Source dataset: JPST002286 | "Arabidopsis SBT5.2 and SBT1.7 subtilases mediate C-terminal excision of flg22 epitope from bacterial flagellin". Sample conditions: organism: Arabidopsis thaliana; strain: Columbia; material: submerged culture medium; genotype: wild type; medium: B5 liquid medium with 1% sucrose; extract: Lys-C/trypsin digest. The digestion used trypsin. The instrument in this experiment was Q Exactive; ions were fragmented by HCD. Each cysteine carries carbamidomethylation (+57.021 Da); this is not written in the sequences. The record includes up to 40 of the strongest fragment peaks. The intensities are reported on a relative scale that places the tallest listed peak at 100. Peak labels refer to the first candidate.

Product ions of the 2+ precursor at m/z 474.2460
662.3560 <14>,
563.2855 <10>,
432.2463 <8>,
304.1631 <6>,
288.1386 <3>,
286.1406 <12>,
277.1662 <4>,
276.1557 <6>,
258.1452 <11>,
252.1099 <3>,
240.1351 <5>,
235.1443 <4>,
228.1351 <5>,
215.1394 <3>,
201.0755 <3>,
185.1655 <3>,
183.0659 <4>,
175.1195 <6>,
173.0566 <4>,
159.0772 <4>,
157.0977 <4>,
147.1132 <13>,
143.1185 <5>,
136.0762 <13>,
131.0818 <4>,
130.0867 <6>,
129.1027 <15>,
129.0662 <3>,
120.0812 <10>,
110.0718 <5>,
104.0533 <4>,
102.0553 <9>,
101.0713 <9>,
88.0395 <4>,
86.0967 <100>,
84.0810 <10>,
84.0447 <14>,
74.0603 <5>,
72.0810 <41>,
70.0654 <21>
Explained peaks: 72.0810 [imm. V]; 84.0447 [imm. E-H2O]; 84.0810 [imm. K-NH3]; 86.0967 [imm. L/I]; 88.0395 [a1]; 102.0553 [imm. E]; 104.0533 [imm. M]; 129.1027 [y1-H2O]; 130.0867 [y1-NH3]; 147.1132 [y1]; 157.0977 [internal GV]; 173.0566 [b2]; 258.1452 [a3]; 276.1557 [y2]; 286.1406 [b3]; 288.1386 [internal VMG]; 432.2463 [y4]; 563.2855 [y5]; 662.3560 [y6]
Best match: DGIVMGVEK
How sure: high
Other possibilities: none close
Molecular formula: C40H70N10O14S
Share of listed intensity explained: 70%
Observed mass: 946.477 Da